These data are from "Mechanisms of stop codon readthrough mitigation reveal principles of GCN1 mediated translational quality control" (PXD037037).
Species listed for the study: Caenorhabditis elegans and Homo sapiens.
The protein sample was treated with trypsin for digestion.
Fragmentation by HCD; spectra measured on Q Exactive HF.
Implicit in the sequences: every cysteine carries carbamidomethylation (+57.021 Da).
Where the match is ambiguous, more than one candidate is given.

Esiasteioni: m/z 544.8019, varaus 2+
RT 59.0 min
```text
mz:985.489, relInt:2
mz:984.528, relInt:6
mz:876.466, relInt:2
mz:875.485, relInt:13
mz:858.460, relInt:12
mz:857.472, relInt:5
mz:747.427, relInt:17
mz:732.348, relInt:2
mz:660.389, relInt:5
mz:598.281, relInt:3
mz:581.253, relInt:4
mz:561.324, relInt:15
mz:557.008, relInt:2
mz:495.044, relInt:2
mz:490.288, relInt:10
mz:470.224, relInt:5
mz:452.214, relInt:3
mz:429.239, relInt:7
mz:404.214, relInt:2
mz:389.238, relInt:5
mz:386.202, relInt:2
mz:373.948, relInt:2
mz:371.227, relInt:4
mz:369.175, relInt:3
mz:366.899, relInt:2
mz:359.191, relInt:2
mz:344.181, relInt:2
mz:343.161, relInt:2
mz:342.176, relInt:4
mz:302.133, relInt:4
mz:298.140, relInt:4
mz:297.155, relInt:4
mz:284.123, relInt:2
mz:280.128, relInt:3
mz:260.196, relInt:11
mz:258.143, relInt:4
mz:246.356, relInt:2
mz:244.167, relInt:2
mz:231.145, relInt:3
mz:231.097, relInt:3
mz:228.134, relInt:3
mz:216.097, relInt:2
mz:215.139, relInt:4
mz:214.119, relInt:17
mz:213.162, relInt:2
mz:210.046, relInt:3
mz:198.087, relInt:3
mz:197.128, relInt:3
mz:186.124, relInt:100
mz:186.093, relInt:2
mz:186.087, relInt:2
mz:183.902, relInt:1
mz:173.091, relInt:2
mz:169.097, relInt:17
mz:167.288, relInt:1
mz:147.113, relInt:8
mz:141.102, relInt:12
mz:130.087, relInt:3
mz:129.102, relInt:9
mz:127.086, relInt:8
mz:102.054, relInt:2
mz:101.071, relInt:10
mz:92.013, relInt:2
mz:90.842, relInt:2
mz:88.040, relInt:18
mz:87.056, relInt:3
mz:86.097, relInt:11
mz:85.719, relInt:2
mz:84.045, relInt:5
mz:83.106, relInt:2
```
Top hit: NVQSVATELK (99%)
Elemental formula: C46H81N13O17; Explained intensity: 69%; Bond coverage: 8 of 9; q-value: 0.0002; Species: Caenorhabditis elegans; Neutral mass: 1087.589 Da; Residues the ladder does not order: N1-V2
Fragment annotation: {"186.124": "a2", "214.119": "b2", "747.427": "y7", "561.324": "y5", "875.485": "y8", "858.460": "y8-NH3", "86.097": "immonium L/I", "260.196": "y2", "490.288": "y4", "101.071": "immonium Q", "129.102": "y1-H2O", "147.113": "y1", "429.239": "y8-H2O++", "84.045": "immonium E-H2O", "660.389": "y6", "857.472": "y8-H2O", "389.238": "y3", "258.143": "internal SVA", "302.133": "internal ATE", "342.176": "b3", "371.227": "y3-H2O", "87.056": "a1", "228.134": "internal VQ", "198.087": "internal QS-H2O", "130.087": "y1-NH3", "231.097": "internal TE", "386.202": "internal QSVA", "344.181": "internal TEL", "284.123": "internal ATE-H2O", "216.097": "internal QS", "359.191": "internal SVAT", "173.091": "internal AT", "102.054": "immonium E"}